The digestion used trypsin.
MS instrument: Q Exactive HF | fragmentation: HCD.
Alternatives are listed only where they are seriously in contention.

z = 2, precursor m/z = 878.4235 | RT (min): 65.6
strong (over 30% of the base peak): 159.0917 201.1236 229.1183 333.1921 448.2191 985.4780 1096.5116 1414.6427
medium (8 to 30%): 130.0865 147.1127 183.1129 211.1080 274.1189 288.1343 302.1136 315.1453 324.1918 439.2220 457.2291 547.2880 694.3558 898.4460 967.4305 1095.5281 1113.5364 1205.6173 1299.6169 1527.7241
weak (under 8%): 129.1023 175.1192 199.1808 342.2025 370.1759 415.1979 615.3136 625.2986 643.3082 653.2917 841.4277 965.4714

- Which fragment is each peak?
  147.1127 → y_1+ +K
333.1921 → y_2+ +W
448.2191 → y_3+ +D
547.2880 → y_4+ +V
694.3558 → y_5+ +F
841.4277 → y_6+ +F
898.4460 → y_7+ +G
985.4780 → y_8+ +S
1113.5364 → y_9+ +Q
1299.6169 → y_10+ +W
1414.6427 → y_11+ +D
1527.7241 → y_12+ +I
229.1183 → b_2+ +EV
342.2025 → b_3+ +I
457.2291 → b_4+ +D
643.3082 → b_5+ +W
129.1023 → y_1-H2O+
130.0865 → y_1-NH3+
1095.5281 → y_9-H2O+
1096.5116 → y_9-NH3+
211.1080 → b_2-H2O+
324.1918 → b_3-H2O+
439.2220 → b_4-H2O+
625.2986 → b_5-H2O+
201.1236 → a_2+
615.3136 → a_5+
274.1189 → int(DW-CO)
302.1136 → int(DW)
315.1453 → int(WQ)
415.1979 → int(IDW)
159.0917 → imm. W

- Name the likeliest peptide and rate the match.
  * EVIDWQSGFFVDWK (confidence 0.99)

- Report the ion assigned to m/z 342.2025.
  The annotation at m/z 342.2025 is b_3+, which stands for the first 3 residues (EVI), charge 1+.

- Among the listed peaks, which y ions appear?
  y1, y2, y3, y4, y5, y6, y7, y8, y9, y10, y11 and y12.